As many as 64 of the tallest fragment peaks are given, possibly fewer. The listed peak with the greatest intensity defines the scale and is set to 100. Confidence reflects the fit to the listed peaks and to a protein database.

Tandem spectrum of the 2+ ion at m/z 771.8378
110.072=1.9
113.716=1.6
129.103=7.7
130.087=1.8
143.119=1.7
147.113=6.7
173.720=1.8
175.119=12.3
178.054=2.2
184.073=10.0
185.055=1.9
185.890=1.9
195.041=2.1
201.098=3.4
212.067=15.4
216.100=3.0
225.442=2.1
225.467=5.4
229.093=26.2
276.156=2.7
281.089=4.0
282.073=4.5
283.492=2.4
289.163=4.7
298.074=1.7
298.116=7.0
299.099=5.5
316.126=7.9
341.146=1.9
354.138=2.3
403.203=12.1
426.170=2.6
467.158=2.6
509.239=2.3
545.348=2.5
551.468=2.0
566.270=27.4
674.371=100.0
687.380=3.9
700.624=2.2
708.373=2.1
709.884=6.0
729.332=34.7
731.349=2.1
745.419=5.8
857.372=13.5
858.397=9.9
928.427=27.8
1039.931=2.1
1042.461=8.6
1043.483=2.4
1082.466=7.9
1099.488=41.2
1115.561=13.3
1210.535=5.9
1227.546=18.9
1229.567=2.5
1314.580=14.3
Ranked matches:
* NNSQGNAQYYNNR - 0.99
Modified residues: none | Theoretical neutral mass: 1541.6607 Da | Bonds covered: 10 of 12 | Protein match: Eukaryotic initiation factor 4F subunit p130 (TIF4632, P39936) | Residues: 72-84 | Measured neutral mass: 1541.661 Da | Stretches of unproven order: A7-Q8
Annotation: 175.12 -> y1, 201.10 -> a2, 212.07 -> b2-NH3, 216.10 -> internal SQ, 229.09 -> b2, 289.16 -> y2, 298.12 -> b3-H2O, 299.10 -> b3-NH3, 316.13 -> b3, 403.20 -> y3, 426.17 -> b4-H2O, 566.27 -> y4, 729.33 -> y5, 928.43 -> y7, 1042.46 -> y8, 1082.47 -> y9-NH3, 1099.49 -> y9, 1210.54 -> y10-NH3, 1227.55 -> y10, 1314.58 -> y11

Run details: Species listed for the study: Chlamydomonas reinhardtii and Saccharomyces cerevisiae. Conditions of this sample: material: cell lysate; medium: full medium with 2% glucose; extract: GFP-Trap co-immunoprecipitation, on-bead tryptic digest. Digestion was done with trypsin. Spectra were acquired on Q Exactive HF. Where isotope peaks gave a fragment's charge, it was converted to its singly charged m/z.